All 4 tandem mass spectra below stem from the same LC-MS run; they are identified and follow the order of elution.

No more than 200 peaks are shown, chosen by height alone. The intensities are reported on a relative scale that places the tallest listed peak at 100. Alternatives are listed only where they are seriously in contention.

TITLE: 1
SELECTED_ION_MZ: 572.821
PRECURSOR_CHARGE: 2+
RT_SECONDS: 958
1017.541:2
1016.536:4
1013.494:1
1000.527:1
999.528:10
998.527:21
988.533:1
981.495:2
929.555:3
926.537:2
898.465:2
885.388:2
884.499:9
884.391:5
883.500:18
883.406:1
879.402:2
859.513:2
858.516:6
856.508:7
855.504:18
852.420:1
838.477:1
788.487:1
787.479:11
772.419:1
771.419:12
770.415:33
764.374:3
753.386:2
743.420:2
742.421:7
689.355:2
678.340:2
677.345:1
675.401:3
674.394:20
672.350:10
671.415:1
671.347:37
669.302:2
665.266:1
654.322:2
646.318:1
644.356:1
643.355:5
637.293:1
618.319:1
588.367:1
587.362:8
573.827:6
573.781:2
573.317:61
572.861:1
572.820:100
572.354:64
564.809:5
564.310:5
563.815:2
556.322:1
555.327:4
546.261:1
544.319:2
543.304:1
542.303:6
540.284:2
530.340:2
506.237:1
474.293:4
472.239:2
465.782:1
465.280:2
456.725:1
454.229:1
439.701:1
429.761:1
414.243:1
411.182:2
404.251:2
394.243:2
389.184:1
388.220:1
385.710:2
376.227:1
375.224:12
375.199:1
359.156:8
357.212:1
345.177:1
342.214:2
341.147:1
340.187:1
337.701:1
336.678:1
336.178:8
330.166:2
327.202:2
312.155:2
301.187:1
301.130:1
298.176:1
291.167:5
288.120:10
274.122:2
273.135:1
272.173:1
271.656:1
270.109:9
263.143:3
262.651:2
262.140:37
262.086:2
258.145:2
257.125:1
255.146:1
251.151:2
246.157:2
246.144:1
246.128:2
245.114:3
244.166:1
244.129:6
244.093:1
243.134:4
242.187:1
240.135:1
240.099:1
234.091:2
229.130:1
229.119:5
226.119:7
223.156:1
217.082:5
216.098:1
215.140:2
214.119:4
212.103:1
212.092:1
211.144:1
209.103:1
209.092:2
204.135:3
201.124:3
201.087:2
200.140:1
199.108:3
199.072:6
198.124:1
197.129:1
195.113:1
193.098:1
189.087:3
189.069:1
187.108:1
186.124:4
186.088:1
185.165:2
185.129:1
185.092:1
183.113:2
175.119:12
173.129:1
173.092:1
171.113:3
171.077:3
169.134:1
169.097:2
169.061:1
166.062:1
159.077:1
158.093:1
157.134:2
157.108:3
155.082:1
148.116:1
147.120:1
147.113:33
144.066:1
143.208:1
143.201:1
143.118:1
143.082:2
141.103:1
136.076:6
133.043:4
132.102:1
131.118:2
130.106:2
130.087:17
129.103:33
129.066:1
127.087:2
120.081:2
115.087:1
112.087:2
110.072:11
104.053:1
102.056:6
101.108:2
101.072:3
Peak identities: immonium Q at 101.07 | immonium K at 101.11 | immonium E at 102.06 | immonium R-NH3 at 112.09 | y1-H2O at 129.10 | y1-NH3 at 130.09 | y1-H2O isotope at 130.11 | GI-CO internal at 143.12 | y1 at 147.11 | y1 isotope at 148.12 | GI internal at 171.11 | IS-CO internal at 173.13 | IS-H2O internal at 183.11 | IS internal at 201.12 | SQ internal at 216.10 | EV internal at 229.12 | GIS-H2O internal at 240.14 | y2-H2O at 244.13 | y2-NH3 at 245.11 | GIS internal at 258.15 | y2 at 262.14 | b5-H2O++ at 262.65 | y2 isotope at 263.14 | b5++ at 271.66 | b6++ at 336.18 | b6++ isotope at 336.68 | y3-H2O at 357.21 | y3 at 375.22 | y3 isotope at 376.23 | b7++ at 385.71 | b4 at 414.24 | y4 at 474.29 | b5 at 542.30 | b5 isotope at 543.30 | parent-H2O++ at 563.82 | parent-NH3++ at 564.31 | parent-NH3++ isotope at 564.81 | parent++ at 572.82 | parent++ isotope at 573.32 | a6 at 643.36 | a6 isotope at 644.36 | b6-NH3 at 654.32 | b6 at 671.35 | b6 isotope at 672.35 | a7 at 742.42 | a7 isotope at 743.42 | b7-NH3 at 753.39 | b7 at 770.42 | b7 isotope at 771.42 | b7 2nd isotope at 772.42 | a8 at 855.50 | a8 isotope at 856.51 | b8 at 883.50 | b8 isotope at 884.50 | b9-NH3 at 981.50 | y9 at 988.53 | b9 at 998.53 | b9 isotope at 999.53 | b9 2nd isotope at 1000.53
Possible identities:
1) RGISQEVIDK	high

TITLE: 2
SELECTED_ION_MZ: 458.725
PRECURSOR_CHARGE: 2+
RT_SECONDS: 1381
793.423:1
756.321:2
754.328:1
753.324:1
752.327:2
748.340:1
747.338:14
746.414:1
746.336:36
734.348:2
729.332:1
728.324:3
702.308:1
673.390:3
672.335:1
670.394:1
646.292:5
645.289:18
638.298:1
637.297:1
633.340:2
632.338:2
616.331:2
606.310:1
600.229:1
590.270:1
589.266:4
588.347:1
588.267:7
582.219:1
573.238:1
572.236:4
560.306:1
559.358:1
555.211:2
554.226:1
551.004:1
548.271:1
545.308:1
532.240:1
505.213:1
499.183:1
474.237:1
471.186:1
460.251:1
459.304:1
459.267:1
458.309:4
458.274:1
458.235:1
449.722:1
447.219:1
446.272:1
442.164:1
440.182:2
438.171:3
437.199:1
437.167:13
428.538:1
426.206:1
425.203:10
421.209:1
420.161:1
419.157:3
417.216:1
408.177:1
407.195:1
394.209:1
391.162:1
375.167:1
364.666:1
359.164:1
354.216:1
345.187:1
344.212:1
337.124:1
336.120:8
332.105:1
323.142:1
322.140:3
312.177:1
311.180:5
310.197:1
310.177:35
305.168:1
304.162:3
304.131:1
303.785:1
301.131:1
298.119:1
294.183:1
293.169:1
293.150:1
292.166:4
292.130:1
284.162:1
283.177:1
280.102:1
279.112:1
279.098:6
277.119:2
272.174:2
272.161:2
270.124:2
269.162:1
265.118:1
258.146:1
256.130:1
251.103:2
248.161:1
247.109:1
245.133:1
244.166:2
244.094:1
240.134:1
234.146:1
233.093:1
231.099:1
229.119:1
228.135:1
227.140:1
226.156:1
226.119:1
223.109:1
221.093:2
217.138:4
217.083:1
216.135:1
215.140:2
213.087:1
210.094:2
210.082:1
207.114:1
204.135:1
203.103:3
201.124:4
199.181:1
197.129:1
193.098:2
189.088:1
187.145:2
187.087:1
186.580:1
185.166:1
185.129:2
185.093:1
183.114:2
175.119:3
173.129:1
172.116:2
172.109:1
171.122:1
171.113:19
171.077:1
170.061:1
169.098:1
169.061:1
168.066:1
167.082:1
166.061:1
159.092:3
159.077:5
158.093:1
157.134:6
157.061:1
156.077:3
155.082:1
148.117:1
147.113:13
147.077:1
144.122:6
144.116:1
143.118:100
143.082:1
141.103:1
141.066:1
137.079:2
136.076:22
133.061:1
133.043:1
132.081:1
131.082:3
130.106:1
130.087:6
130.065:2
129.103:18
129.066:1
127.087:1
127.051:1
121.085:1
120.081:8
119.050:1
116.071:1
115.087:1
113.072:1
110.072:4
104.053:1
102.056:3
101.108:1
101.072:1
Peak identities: immonium K at 101.11 | y1-H2O at 129.10 | y1-NH3 at 130.09 | y1-H2O isotope at 130.11 | TG-CO internal at 131.08 | immonium Y at 136.08 | immonium Y isotope at 137.08 | TG-H2O internal at 141.07 | a2 at 143.12 | a2 isotope at 144.12 | y1 at 147.11 | y1 isotope at 148.12 | TG internal at 159.08 | b2 at 171.11 | b2 isotope at 172.12 | IT-CO internal at 187.15 | GY-CO internal at 193.10 | IT-H2O internal at 197.13 | IT internal at 215.14 | GY internal at 221.09 | a3 at 244.17 | YD-CO internal at 251.10 | b3 at 272.16 | YD internal at 279.10 | YD internal isotope at 280.10 | y2-H2O at 292.17 | y2-NH3 at 293.15 | y2-H2O isotope at 293.17 | TGY-H2O internal at 304.13 | y2 at 310.18 | y2 isotope at 311.18 | TGY internal at 322.14 | TGY internal isotope at 323.14 | GYD internal at 336.12 | GYD internal isotope at 337.12 | y6-H2O++ at 364.67 | y3-H2O at 407.20 | y3-NH3 at 408.18 | y7-H2O++ at 421.21 | y3 at 425.20 | y3 isotope at 426.21 | TGYD internal at 437.17 | TGYD internal isotope at 438.17 | YDY internal at 442.16 | parent-H2O++ at 449.72 | b5-H2O at 474.24 | GYDY internal at 499.18 | y4 at 588.27 | y4 isotope at 589.27 | y4 2nd isotope at 590.27 | y5 at 645.29 | y5 isotope at 646.29 | y6-H2O at 728.32 | y6-H2O isotope at 729.33 | y6 at 746.34 | y6 isotope at 747.34 | y6 2nd isotope at 748.34 | b7-H2O at 752.33 | b7-H2O isotope at 753.32 | b7-H2O 2nd isotope at 754.33
Possible identities:
1) GITGYDYK	high

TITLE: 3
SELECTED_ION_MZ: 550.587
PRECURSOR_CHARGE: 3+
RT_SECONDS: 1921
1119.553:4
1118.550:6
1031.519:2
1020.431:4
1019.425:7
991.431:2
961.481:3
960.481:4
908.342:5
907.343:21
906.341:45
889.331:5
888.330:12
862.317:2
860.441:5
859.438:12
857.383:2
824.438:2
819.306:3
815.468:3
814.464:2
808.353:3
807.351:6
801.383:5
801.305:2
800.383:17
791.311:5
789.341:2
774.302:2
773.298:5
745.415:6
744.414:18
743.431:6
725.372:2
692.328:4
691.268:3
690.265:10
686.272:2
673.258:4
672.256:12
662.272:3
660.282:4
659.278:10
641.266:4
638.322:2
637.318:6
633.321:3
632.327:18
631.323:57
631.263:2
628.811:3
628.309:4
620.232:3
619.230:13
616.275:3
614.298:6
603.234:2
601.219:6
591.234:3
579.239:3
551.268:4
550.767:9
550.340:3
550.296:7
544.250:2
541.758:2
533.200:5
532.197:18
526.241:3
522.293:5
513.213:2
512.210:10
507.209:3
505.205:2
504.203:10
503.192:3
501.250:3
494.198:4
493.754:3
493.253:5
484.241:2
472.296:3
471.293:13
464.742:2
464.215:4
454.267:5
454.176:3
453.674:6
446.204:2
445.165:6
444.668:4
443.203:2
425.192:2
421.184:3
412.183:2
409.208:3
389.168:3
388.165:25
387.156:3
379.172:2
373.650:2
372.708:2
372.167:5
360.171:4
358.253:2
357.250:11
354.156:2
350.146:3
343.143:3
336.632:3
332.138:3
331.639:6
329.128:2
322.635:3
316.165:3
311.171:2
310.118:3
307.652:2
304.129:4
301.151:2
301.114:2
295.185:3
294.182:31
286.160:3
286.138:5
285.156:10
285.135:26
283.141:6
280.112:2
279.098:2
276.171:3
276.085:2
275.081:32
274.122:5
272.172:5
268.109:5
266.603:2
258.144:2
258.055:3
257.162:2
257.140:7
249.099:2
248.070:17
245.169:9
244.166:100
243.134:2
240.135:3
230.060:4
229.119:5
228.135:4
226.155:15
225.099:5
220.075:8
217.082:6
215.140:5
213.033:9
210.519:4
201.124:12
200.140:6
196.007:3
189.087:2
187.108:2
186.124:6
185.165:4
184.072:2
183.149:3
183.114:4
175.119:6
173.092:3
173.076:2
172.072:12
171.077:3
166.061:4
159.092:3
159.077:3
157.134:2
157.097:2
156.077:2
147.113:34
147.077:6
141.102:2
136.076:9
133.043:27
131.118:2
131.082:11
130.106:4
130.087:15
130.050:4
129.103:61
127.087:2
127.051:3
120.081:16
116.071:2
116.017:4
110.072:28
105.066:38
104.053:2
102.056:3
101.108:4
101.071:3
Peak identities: immonium K at 101.11 | immonium H at 110.07 | immonium F at 120.08 | y1-H2O at 129.10 | y1-NH3 at 130.09 | y1-H2O isotope at 130.11 | SA-CO internal at 131.08 | immonium C(cam) at 133.04 | y1 at 147.11 | SA internal at 159.08 | AT internal at 173.09 | TD-CO internal at 189.09 | NL-CO internal at 200.14 | DI-CO internal at 201.12 | TD internal at 217.08 | a2 at 220.08 | HS internal at 225.10 | y2-H2O at 226.16 | NL internal at 228.14 | DI internal at 229.12 | b2-H2O at 230.06 | y2 at 244.17 | y2 isotope at 245.17 | b2 at 248.07 | FH-CO internal at 257.14 | FH-CO internal isotope at 258.14 | b4++ at 266.60 | IC[+57.0215] internal at 274.12 | C[+57.0215]N internal at 275.08 | C[+57.0215]N internal isotope at 276.09 | FH internal at 285.14 | FH internal isotope at 286.14 | b5-H2O++ at 301.11 | y5-NH3++ at 307.65 | b5++ at 310.12 | y5++ at 316.17 | b6-H2O++ at 336.63 | FHS-H2O internal at 354.16 | y3 at 357.25 | y3 isotope at 358.25 | FHS internal at 372.17 | y6++ at 372.71 | b7-H2O++ at 387.16 | IC[+57.0215]N internal at 388.17 | IC[+57.0215]N internal isotope at 389.17 | FHSA internal at 443.20 | b8-H2O++ at 444.67 | C[+57.0215]FH internal at 445.17 | b8++ at 453.67 | b8++ isotope at 454.18 | y4-NH3 at 454.27 | y4 at 471.29 | y4 isotope at 472.30 | IC[+57.0215]NL internal at 501.25 | DIC[+57.0215]N internal at 503.19 | a4 at 504.20 | a4 isotope at 505.21 | b4 at 532.20 | b4 isotope at 533.20 | a5 at 591.23 | b5-H2O at 601.22 | y5-NH3 at 614.30 | b5 at 619.23 | b5 isotope at 620.23 | y11++ at 628.31 | y11++ isotope at 628.81 | y5 at 631.32 | y5 isotope at 632.33 | a6 at 662.27 | b6-H2O at 672.26 | b6-H2O isotope at 673.26 | b6 at 690.27 | b6 isotope at 691.27 | y6 at 744.41 | y6 isotope at 745.42 | b7-H2O at 773.30 | b7-H2O isotope at 774.30 | b7 at 791.31 | y7 at 859.44 | y7 isotope at 860.44 | b8-H2O at 888.33 | b8-H2O isotope at 889.33 | b8 at 906.34 | b8 isotope at 907.34 | b8 2nd isotope at 908.34 | y8 at 960.48 | y8 isotope at 961.48 | a9 at 991.43 | b9 at 1019.43 | b9 isotope at 1020.43 | y9 at 1031.52 | y10 at 1118.55 | y10 isotope at 1119.55
Possible identities:
1) SC[+57.0215]FHSATDIC[+57.0215]NLPK	high

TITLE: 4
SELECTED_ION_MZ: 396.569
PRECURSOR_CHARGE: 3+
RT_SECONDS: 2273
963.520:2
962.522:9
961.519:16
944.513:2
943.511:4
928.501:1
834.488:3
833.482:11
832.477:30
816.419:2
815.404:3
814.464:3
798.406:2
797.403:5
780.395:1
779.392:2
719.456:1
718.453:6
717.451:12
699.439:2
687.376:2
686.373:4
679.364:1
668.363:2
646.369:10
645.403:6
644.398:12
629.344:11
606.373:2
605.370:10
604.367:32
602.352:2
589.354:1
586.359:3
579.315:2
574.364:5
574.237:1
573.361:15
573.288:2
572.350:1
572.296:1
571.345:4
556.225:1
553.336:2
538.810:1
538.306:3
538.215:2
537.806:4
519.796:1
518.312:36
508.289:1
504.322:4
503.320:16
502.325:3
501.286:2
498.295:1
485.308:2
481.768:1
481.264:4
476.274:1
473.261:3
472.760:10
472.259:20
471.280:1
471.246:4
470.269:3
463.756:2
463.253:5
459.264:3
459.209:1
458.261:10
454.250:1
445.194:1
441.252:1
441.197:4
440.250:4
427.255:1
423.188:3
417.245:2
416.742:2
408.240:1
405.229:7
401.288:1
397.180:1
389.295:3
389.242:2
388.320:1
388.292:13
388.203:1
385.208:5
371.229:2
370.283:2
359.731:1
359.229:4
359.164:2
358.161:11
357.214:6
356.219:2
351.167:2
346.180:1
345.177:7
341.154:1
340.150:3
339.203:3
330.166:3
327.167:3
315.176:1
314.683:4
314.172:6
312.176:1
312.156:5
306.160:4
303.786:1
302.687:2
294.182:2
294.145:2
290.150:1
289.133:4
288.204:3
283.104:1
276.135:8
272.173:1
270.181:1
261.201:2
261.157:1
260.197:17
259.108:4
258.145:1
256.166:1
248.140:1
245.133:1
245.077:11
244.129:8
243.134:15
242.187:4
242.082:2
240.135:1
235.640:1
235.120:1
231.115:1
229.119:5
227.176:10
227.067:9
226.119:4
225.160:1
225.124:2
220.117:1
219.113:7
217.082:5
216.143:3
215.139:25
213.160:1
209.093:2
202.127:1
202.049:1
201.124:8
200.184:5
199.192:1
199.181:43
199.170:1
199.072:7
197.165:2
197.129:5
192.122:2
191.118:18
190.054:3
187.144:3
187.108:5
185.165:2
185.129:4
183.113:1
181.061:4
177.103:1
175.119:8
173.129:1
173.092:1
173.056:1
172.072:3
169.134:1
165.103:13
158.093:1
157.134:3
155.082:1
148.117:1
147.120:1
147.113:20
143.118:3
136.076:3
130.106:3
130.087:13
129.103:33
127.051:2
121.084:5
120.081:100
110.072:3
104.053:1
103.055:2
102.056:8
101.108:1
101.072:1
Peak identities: immonium K at 101.11 | immonium E at 102.06 | y1-H2O at 129.10 | y1-NH3 at 130.09 | y1-H2O isotope at 130.11 | y1 at 147.11 | y1 isotope at 148.12 | a2 at 199.18 | a2 isotope at 200.18 | b2 at 227.18 | y2-H2O at 242.19 | y2 at 260.20 | y2 isotope at 261.20 | y5++ at 302.69 | DLT-H2O internal at 312.16 | TDK-H2O internal at 327.17 | DLT internal at 330.17 | IED-H2O internal at 340.15 | IED-H2O internal isotope at 341.15 | TDK internal at 345.18 | TDK internal isotope at 346.18 | b3 at 356.22 | DKL internal at 357.21 | IED internal at 358.16 | IED internal isotope at 359.16 | y6++ at 359.23 | y6++ isotope at 359.73 | y3-H2O at 370.28 | y3 at 388.29 | y3 isotope at 389.30 | y7++ at 416.74 | DLTD internal at 445.19 | LTDK internal at 458.26 | EDLT internal at 459.21 | LTDK internal isotope at 459.26 | b4 at 471.25 | y8-H2O++ at 472.26 | y8-H2O++ isotope at 472.76 | y8-H2O++ 2nd isotope at 473.26 | y8++ at 481.26 | y8++ isotope at 481.77 | y4-H2O at 485.31 | y4 at 503.32 | y4 isotope at 504.32 | y9++ at 537.81 | y9++ isotope at 538.31 | y9++ 2nd isotope at 538.81 | y5-H2O at 586.36 | y5 at 604.37 | y5 isotope at 605.37 | y5 2nd isotope at 606.37 | y6-H2O at 699.44 | y6 at 717.45 | y6 isotope at 718.45 | y6 2nd isotope at 719.46 | y7-H2O at 814.46 | y7 at 832.48 | y7 isotope at 833.48 | y7 2nd isotope at 834.49 | b8 at 928.50 | y8-H2O at 943.51 | y8-H2O isotope at 944.51 | y8 at 961.52 | y8 isotope at 962.52 | y8 2nd isotope at 963.52
Possible identities:
1) IIEDLTDKLK	high

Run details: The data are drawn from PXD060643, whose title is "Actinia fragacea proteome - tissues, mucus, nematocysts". Taxonomy: Actinia fragacea. Experimental condition: extract: SDT buffer protein extract, trypsin digest. For digestion, trypsin was used. MS2 spectra: HCD, acquired on Q Exactive HF.